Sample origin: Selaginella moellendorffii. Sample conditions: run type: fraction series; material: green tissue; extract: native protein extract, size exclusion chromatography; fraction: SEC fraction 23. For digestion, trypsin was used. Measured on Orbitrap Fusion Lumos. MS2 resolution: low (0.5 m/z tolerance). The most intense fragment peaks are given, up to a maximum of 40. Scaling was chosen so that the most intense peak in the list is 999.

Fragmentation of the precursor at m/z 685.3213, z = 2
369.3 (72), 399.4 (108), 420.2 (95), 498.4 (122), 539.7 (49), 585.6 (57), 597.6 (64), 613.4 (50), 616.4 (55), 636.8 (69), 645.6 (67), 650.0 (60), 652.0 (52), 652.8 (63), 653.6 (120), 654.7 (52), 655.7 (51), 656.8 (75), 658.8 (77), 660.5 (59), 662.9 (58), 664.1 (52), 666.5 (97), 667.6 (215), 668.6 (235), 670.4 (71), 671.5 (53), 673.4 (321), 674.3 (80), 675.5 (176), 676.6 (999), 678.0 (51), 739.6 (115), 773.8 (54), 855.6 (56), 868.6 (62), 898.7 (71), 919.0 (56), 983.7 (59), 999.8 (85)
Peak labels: b3-H2O (369.3) | y3 (399.4) | y4 (498.4) | y5 (597.6) | b5-H2O (613.4) | y6 (668.6) | precursor-H2O^2+ (676.6) | y7 (739.6) | b8-NH3 (855.6) | y8 (868.6) | y9 (983.7)
Hits:
#1 EEQDEAAVVSHR | 0.99
Mods: none
Formula: C55H88N18O23
Share of listed intensity explained: 44%
Protein: acetyl-CoA C-acyltransferase (SELMODRAFT_447769, D8T275)